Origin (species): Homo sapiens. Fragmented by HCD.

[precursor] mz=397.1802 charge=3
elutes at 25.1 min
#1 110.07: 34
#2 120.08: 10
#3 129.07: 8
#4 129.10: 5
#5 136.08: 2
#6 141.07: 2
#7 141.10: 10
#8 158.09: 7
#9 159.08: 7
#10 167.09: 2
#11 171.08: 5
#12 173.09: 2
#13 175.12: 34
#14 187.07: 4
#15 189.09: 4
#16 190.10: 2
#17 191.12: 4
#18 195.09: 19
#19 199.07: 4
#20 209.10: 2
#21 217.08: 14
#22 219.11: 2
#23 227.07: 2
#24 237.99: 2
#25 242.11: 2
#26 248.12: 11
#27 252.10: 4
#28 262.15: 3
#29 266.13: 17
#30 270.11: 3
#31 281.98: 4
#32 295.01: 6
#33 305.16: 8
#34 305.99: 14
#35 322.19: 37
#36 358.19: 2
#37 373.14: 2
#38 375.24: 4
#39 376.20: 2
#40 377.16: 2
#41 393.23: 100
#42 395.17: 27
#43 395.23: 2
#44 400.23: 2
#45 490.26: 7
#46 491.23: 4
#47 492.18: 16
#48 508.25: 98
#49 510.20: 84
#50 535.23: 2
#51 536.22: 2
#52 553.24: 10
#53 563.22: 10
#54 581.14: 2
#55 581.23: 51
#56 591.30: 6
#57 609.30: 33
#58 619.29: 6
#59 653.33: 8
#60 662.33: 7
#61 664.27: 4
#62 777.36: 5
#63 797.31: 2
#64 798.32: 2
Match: HGAEDATDAFR
ID confidence: 99%
Elemental formula: C49H72N16O19; Monoisotopic mass: 1188.5160 Da; Error: +2.4 ppm; Intensity explained: 86%; Observed mass: 1188.519 Da; Order taken from the database: H1-G2
Annotation: y1 (175.12); y2 (322.19); y3 (393.23); y4 (508.25); y5 (609.30); b2 (195.09); b3 (266.13); b4 (395.17); b5 (510.20); b6 (581.23); b8 (797.31); y1-NH3 (158.09); y2-NH3 (305.16); y3-NH3 (376.20); y6-H2O (662.33); y7-H2O (777.36); b3-H2O (248.12); b4-H2O (377.16); b5-H2O (492.18); b6-H2O (563.22); b7-H2O (664.27); a2 (167.09); a6 (553.24); int(GA) (129.07); int(DA-CO) (159.08); int(AT) (173.09); int(DA) (187.07); int(TD-CO) (189.09); int(AF-CO) (191.12); int(TD-H2O) (199.07); int(TD) (217.08); int(AF) (219.11); int(GAED) (373.14); immonium H (110.07); immonium F (120.08); b8 13C (798.32)